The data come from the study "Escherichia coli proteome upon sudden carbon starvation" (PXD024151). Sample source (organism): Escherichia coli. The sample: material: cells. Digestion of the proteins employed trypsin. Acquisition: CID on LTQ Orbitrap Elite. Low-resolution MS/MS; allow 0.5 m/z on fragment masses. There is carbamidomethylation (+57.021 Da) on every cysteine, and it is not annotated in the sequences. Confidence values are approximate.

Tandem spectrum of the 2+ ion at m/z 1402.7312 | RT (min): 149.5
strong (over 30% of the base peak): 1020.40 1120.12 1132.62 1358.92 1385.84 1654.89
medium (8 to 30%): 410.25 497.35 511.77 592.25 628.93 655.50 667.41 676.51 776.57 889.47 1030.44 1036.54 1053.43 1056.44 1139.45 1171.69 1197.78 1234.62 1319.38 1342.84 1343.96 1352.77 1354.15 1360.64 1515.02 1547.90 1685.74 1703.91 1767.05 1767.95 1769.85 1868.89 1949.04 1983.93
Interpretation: NVLGLTLPQTLEQYDVMLTQDDAVK (probable, 90%)
Precursor error: +5.9 ppm
Intensity explained: 39%
Species: Escherichia coli
Identified fragments:
497.35 b5
776.57 y7
889.47 y8
1020.40 y9
1132.62 b11-H2O
1234.62 y11
1654.89 y14
1685.74 b15
1767.05 b16-H2O
1767.95 y15 or b16-NH3
1868.89 y16